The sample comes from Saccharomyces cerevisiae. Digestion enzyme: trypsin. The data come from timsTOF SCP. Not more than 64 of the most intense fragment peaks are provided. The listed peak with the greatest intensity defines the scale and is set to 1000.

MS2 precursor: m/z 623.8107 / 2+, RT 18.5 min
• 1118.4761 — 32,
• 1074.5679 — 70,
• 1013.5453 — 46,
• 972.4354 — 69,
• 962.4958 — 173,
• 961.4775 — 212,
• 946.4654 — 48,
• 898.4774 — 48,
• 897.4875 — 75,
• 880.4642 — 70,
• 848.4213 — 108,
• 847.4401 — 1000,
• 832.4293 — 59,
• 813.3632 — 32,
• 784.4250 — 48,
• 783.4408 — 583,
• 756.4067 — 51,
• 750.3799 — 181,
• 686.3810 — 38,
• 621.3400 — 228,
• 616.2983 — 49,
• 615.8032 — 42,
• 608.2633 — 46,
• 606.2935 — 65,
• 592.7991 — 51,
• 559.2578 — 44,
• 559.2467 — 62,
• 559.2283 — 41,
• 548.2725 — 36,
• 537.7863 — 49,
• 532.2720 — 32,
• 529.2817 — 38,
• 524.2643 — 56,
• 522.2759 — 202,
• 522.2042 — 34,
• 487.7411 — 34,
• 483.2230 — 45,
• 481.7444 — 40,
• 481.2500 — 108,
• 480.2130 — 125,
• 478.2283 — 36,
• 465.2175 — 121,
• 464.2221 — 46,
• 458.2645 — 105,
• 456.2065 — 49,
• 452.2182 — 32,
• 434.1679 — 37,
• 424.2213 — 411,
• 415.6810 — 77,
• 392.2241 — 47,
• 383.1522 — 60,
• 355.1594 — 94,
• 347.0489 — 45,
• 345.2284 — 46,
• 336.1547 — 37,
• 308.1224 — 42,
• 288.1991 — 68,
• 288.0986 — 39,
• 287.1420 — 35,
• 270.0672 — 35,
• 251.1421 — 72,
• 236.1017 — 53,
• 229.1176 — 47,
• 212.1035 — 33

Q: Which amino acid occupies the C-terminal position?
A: It is arginine (R).

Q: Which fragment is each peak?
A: int. NP (212.10), int. DI (229.12), y2+ (288.20), b4-NH3+ (383.15), y7-CH4SO++ (392.22), y7++ (424.22), b5-NH3+ (480.21), y8++ (481.25), y4+ (522.28), y9++ (537.79), b6-H2O+ (608.26), y5+ (621.34), y6-CH4SO+ (686.38), y6+ (750.38), y7-CH4SO+ (783.44), y7+ (847.44), y8-CH4SO+ (897.49), y8+ (961.48), y9+ (1074.57)

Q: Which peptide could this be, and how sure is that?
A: GDINPEVSM(ox)IR
How sure: very high

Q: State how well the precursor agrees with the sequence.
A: Calculated m/z 623.8084 implies an error of +3.6 ppm.